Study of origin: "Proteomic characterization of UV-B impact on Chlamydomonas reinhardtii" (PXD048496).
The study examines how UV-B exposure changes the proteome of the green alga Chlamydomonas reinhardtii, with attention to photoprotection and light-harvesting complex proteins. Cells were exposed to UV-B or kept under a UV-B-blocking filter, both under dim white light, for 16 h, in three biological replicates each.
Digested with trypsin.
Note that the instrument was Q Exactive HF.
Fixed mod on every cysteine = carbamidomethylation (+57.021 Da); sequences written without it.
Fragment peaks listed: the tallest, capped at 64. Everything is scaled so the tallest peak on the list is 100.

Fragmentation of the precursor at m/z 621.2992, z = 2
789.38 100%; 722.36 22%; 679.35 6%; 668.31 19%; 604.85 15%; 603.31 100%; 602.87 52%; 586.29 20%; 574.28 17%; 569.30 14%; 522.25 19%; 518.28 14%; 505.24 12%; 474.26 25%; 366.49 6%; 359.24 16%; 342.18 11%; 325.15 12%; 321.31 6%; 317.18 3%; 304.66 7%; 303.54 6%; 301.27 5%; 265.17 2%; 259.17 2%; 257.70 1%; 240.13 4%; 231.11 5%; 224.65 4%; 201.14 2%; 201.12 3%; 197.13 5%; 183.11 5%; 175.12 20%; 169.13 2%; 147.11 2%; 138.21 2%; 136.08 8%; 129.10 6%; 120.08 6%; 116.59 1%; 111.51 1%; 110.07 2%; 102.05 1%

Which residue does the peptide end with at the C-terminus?
Arginine, i.e. R.

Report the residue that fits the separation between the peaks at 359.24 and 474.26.
Gap of 115.02 observed, consistent with residue mass 115.03 for aspartate (D).

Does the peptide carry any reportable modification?
Yes, the peptide is modified: cyclisation to pyroglutamate on the N-terminus.

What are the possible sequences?
[Gln->pyro-Glu]-QVNQWEDALR (firm)

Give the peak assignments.
603.31 y5, 789.38 y6, 474.26 y4, 175.12 y1, 586.29 y5-NH3, 359.24 y3, 325.15 b3, 342.18 int VNQ, 183.11 a2, 102.05 immonium E

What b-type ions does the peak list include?
b3.

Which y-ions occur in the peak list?
y1, y3, y4, y5 and y6.

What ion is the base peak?
The peak at m/z 603.31 comes from y5, that is, the last 5 residues (EDALR), charge 1+.